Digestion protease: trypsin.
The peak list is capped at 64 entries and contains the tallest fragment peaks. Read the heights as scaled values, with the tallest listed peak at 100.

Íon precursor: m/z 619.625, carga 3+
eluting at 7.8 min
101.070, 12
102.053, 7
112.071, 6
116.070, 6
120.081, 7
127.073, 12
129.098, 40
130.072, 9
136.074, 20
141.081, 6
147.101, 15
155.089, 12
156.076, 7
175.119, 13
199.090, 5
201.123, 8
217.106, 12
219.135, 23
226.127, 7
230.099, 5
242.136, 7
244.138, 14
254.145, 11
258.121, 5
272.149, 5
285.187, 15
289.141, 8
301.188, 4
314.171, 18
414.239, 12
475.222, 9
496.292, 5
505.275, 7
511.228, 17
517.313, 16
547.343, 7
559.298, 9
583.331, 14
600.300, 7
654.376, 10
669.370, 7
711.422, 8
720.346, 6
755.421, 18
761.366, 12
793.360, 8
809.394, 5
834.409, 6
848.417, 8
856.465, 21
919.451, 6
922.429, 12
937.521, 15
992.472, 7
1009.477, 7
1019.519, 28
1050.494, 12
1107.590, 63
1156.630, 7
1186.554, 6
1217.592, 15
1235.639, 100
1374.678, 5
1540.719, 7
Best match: ASIM[+15.9949]GM[+15.9949]SQYTTASHIAR
How sure: confident
Intensity explained: 23%
Cleavages seen: 8 of 16
Precursor neutral mass: 1855.853 Da
Peak assignments: y9 (1019.519), y8 (856.465), imm Y (136.074), y7 (755.421), y11-NH3 (1217.592), y5 (583.331), y1 (175.119), imm Q (101.070), y14-CH4SO 2+ (761.366), b3-H2O (254.145), y6 (654.376), y14 2+ (793.360), y13-CH4SO (1374.678), y4 (496.292)